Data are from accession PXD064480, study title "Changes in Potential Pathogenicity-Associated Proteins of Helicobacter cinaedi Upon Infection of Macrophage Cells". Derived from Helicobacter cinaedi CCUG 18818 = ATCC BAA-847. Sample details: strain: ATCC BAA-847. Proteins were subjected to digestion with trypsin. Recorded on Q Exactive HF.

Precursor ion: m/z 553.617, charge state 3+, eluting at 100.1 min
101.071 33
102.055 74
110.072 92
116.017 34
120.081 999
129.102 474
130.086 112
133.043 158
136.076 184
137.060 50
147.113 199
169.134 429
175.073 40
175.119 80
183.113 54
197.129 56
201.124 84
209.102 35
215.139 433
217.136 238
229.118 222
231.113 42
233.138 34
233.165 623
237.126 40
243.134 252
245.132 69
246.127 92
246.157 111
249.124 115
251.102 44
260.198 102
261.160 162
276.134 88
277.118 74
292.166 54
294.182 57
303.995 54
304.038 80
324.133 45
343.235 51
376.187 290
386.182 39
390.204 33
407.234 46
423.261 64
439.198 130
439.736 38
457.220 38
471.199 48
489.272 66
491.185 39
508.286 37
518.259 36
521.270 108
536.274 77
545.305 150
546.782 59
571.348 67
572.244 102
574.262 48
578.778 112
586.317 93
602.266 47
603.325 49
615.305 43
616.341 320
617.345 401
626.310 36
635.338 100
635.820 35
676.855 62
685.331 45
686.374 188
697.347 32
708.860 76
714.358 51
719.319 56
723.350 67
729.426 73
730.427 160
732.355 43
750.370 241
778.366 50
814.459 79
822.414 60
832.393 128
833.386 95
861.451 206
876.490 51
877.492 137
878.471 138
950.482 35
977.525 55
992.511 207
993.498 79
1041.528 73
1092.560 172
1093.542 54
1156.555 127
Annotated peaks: y1 = 147.113, y2 = 260.198, y3 = 407.234, y4 = 536.274, y5 = 635.338, y6 = 750.370, y7 = 878.471, y7^2 = 439.736, y8 = 1041.528, y8^2 = 521.270, y9 = 1156.555, y9^2 = 578.778, y11^2 = 708.860, b2 = 243.134, b3 = 390.204, y1-H2O = 129.102, y1-NH3 = 130.086, y3-CH4SO = 343.235, y4-H2O = 518.259, y5-CH4SO = 571.348, y5-H2O = 617.345, y6-CH4SO = 686.374, y6-H2O = 732.355, y7-NH3 = 861.451, y8-CH4SO = 977.525, y9-CH4SO = 1092.560, y9-CH4SO^2 = 546.782, y10-H2O^2 = 626.310, y11-CH4SO^2 = 676.855, a2 = 215.139, Imm-E = 102.055, Imm-F = 120.081, Imm-Y = 136.076
Possible peptides:
* LEFIDYKDVEM[+15.9949]LK - 99%
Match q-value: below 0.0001 | Protein match: Small ribosomal subunit protein bS18 (rpsR, A0AAI8ML97) | Location: 18-30 | Species: Helicobacter cinaedi | Stretches of unproven order: L1-E2
Probable co-eluting peptide: IDFIAGIEAR, charge 2, m/z 552.81; its peaks: y1 = 175.119, b2 = 229.118, y2 = 246.157, b3 = 376.187, b4 = 489.272, y5 = 545.305, y6 = 616.341, y7 = 729.426, y8 = 876.490